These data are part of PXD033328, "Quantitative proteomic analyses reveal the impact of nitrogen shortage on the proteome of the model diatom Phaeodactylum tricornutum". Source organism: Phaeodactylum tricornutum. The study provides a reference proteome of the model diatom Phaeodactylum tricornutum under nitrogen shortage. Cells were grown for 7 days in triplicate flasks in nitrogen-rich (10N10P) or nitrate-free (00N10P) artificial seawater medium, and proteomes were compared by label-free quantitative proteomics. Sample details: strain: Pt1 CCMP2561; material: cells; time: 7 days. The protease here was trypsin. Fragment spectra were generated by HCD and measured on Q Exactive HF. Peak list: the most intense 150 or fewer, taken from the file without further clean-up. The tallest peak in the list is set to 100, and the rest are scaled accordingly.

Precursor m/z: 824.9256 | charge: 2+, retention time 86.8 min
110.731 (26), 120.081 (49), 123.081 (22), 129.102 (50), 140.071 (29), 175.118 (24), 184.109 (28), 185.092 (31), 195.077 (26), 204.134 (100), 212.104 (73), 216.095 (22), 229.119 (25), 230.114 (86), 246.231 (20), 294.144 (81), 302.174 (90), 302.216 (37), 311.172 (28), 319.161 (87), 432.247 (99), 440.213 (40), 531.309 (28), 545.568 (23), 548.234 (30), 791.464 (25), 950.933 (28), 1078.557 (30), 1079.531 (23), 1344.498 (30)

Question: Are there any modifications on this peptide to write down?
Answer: No, none.

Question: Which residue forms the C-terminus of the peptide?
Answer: Residue: lysine (K).

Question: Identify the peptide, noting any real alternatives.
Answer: QTVEIDGDFLVLDGK
Confidence in the match: 0.99

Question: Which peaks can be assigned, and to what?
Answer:
  204.134 y2
  432.247 y4
  319.161 y3
  230.114 b2
  212.104 b2-H2O
  129.102 y1-H2O
  120.081 immonium F
  440.213 b4-H2O
  531.309 y5
  311.172 b3-H2O
  791.464 y7
  229.119 VE internal

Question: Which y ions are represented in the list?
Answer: y2, y3, y4, y5 and y7.